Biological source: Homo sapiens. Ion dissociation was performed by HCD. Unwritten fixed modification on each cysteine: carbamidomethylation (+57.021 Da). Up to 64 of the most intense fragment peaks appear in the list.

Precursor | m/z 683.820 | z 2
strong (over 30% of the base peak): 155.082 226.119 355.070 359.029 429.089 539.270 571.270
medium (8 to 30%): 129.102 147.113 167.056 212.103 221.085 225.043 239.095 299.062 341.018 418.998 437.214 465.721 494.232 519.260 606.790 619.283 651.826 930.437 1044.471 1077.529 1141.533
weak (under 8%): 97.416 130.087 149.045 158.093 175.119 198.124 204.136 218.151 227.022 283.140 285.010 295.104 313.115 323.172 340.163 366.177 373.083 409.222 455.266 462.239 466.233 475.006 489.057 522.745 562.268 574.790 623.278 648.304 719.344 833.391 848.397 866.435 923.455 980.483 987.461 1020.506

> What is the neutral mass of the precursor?
1365.625 Da, where the mass equals 2 times (m/z − 1.00728).

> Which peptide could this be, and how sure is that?
PGAPGGPGGAEGPM(+15.99)AK
Confidence in the match: strong, 90%
Other candidates: -

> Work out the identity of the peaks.
147.113: y1
218.151: y2
462.239: y4
519.260: y5
833.391: y9
930.437: y10
465.721: y10^2+
987.461: y11
494.232: y11^2+
1044.471: y12
522.745: y12^2+
1141.533: y13
571.270: y13^2+
606.790: y14^2+
155.082: b2
226.119: b3
323.172: b4
437.214: b6
648.304: b9
719.344: b10
848.397: b11
129.102: y1-H2O
130.087: y1-NH3
866.435: y10-CH4SO
923.455: y11-CH4SO
980.483: y12-CH4SO
1077.529: y13-CH4SO
539.270: y13-CH4SO^2+
562.268: y13-H2O^2+
574.790: y14-CH4SO^2+
198.124: a3
409.222: a6
651.826: p-CH4SO^2+
212.103: internal PGG
283.140: internal GAPG
366.177: internal PGGPG

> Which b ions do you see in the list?
b2, b3, b4, b6, b9, b10 and b11.